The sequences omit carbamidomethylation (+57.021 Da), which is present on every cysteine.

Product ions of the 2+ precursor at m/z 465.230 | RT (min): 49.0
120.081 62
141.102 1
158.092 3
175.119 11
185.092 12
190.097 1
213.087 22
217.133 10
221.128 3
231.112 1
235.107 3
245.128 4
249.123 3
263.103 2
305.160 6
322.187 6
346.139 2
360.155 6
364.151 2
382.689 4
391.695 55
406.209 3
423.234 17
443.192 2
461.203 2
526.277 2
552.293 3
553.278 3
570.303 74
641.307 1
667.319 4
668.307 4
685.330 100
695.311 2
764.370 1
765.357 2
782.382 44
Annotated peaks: 120.08: Imm-F; 158.09: y1-NH3; 175.12: y1; 185.09: internal PN[+0.9840]-CO; 213.09: internal PN[+0.9840]; 217.13: a2; 221.13: internal FT-CO; 231.11: internal FT-H2O; 235.11: internal N[+0.9840]F-CO; 245.13: b2; 249.12: internal FT; 263.10: internal N[+0.9840]F; 305.16: y2-NH3; 322.19: y2; 346.14: internal N[+0.9840]FT-H2O; 360.16: b3; 364.15: internal N[+0.9840]FT; 382.69: y6-H2O²⁺; 391.70: y6²⁺; 406.21: y3-NH3; 423.23: y3; 461.20: internal PN[+0.9840]FT; 552.29: y4-H2O; 553.28: y4-NH3; 570.30: y4; 667.32: y5-H2O; 668.31: y5-NH3; 685.33: y5; 764.37: y6-H2O; 765.36: y6-NH3; 782.38: y6
Proposed peptide: FPN[+0.9840]FTFR (confidence 99%)
Elemental formula: C46H60N10O11; Explained intensity: 98%; Bonds covered: 6 of 6; Protein: Ectonucleotide pyrophosphatase/phosphodiesterase family member 7 (ENPP7, Q6UWV6); Observed mass: 928.445 Da

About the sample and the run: Organism(s): Homo sapiens. Proteins were digested with trypsin. The fragmentation method was HCD.